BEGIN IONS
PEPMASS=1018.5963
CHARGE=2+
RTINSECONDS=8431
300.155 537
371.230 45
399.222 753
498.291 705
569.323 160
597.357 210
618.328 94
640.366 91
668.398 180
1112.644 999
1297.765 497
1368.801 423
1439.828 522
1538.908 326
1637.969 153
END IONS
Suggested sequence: ADLVVVAAGKPGLVKGEWVK (prob. 90%)
PTMs: none; Calculated mass: 2035.1830 Da; Precursor mass error: -2.4 ppm; Share of listed intensity explained: 96%; Bond coverage: 8 of 19; Protein: Bifunctional protein FolD 2 (folD2, Q88KM5); Residues: 203-222; Species: Pseudomonas putida; Measured neutral mass: 2035.178 Da; Order taken from the database: A1-L3, G9-K10, P11-K15, G16-K20
Matched peaks:
b3: 300.155
a4: 371.230
b4: 399.222
b5: 498.291
b6: 597.357
y5: 618.328
b7: 668.398
y10: 1112.644
y12: 1297.765
y13: 1368.801
y14: 1439.828
y15: 1538.908
y16: 1637.969

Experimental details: The sample analysed here came from Pseudomonas putida KT2440. The sample: strain: PaW85 (KT2440 isogenic); material: whole cells; genotype: wild type; medium: M9 glucose + casamino acids; time: mid-log phase. Proteolysis: trypsin. Measurements were performed with LTQ Orbitrap XL as the instrument.